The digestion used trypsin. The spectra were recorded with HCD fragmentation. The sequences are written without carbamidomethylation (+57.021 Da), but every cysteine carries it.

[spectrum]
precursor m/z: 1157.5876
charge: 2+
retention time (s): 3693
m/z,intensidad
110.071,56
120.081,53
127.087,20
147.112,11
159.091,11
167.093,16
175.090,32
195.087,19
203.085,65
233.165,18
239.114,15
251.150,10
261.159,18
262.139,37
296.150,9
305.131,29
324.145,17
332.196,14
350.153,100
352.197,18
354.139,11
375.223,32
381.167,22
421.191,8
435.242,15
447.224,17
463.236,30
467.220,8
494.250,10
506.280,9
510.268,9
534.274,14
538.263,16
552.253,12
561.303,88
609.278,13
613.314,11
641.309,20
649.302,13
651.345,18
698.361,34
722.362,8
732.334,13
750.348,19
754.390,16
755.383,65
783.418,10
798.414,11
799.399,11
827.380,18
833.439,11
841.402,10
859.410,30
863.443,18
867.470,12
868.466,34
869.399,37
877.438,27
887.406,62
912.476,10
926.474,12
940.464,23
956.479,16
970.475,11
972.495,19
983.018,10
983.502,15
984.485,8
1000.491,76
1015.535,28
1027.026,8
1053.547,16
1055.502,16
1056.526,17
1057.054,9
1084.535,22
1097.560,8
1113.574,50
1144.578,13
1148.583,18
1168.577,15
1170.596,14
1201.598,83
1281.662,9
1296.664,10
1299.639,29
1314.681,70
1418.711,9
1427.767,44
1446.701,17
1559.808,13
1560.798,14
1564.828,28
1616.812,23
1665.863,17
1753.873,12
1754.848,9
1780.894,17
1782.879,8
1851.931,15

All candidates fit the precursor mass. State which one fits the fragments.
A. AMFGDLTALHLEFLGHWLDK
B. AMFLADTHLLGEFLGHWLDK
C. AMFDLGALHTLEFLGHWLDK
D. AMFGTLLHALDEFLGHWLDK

B = AMFLADTHLLGEFLGHWLDK.

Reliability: 99%
Peak annotations: b_3 at 350.153, y_4 at 561.303, y_10 at 1201.598, b_9 at 1000.491, y_11 at 1314.681, y_6 at 755.383, b_2 at 203.085, b_8 at 887.406, Imm-H at 110.071, Imm-F at 120.081, b_10 at 1113.574, y_12 at 1427.767, b_8-18 at 869.399, y_2 at 262.139, y_7 at 868.466, y_5 at 698.361, y_3 at 375.223, a_2 at 175.090, b_4 at 463.236, a_8 at 859.410, b_12 at 1299.639, y_13 at 1564.828, y_8 at 1015.535, b_16^2 at 877.438, b_15 at 1616.812, int. GHW at 381.167, b_19^2 at 1084.535, b_7 at 750.348, int. GH at 195.087, a_9 at 972.495, int. FL at 261.159, p-18^2 at 1148.583, int. FL-28 at 233.165, int. THL at 352.197, y_14 at 1665.863, y_15 at 1780.894, int. HW at 324.145, b_13 at 1446.701, int. FLAD at 447.224, int. GH-28 at 167.093, y_16 at 1851.931, int. TH at 239.114, a_4 at 435.242, b_11 at 1170.596, b_5 at 534.274, int. FLA at 332.196, y_9 at 1144.578, b_7-18 at 732.334, b_6 at 649.302, y_16^2 at 926.474, b_16 at 1753.873, int. HWLD at 552.253, y_14^2 at 833.439, y_1 at 147.112, b_17^2 at 970.475, Imm-W at 159.091, int. DTH at 354.139, y_17^2 at 983.018, int. LGHW at 494.250, y_11-18 at 1296.664, int. HL at 251.150, int. HW-28 at 296.150, a_13 at 1418.711, a_5 at 506.280, b_18^2 at 1027.026